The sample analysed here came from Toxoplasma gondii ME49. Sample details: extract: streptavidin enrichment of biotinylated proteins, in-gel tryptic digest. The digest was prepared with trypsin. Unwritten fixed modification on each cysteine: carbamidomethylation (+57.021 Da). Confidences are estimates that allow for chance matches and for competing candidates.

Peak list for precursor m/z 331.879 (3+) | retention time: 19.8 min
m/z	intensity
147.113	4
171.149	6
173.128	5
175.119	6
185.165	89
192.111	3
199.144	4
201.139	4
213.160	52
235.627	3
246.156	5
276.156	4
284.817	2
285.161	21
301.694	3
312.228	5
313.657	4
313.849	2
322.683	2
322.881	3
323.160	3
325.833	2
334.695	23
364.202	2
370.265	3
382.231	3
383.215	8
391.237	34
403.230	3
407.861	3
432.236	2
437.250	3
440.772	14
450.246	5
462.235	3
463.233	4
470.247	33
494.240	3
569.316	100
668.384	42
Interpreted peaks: 175.12 y1+ +R; 246.16 y2+ +A; 383.22 y3+ +H; 192.11 y3++; 470.25 y4+ +S; 235.63 y4++; 569.32 y5+ +V; 285.16 y5++; 668.38 y6+ +V; 334.70 y6++; 391.24 y7++ +I; 440.77 y8++ +V; 213.16 b2+ +IV; 276.16 y5-H2O++; 382.23 y7-H2O++; 185.17 a2+; 171.15 int(VV-CO); 199.14 int(VV); 312.23 int(VIV)
What it could be:
  IVIVVSHAR	99%
Modified residues: none; Chemical formula: C45H80N14O11; Monoisotopic mass: 992.6131 Da; Matched intensity: 88%; Neutral mass: 992.615 Da; Residues the ladder does not order: none